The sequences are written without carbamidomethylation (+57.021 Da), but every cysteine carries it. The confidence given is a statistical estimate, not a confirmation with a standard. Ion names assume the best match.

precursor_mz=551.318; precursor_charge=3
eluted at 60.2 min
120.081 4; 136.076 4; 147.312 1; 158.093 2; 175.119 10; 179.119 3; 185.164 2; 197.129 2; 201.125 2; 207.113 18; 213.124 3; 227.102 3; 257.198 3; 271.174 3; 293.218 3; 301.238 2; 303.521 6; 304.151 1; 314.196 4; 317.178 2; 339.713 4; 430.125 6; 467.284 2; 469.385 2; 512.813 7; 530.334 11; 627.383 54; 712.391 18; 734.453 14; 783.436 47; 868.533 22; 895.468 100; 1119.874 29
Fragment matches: 158.093 y1-17; 175.119 y1; 271.174 y2-17; 314.196 y5^2+; 530.334 y4; 627.383 y5; 783.436 b7
Interpretation: LLDRVDALEPELLR
Reliability: 90%
Mods: none
Molecular formula: C73H126N20O23
Bonds covered: 4 of 13
Protein's organism: Chlamydomonas reinhardtii
Precursor neutral mass: 1650.932 Da
Order taken from the database: L1-A7, L8-E9, E11-L13

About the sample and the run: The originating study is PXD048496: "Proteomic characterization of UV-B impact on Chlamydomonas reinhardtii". The analysed material came from Chlamydomonas reinhardtii. The sample: material: cells, membrane-enriched pellet; treatment: control (UV-B blocked); time: 16 h; medium: High Salt Medium. Enzyme: trypsin. The mass spectrometer was Q Exactive HF.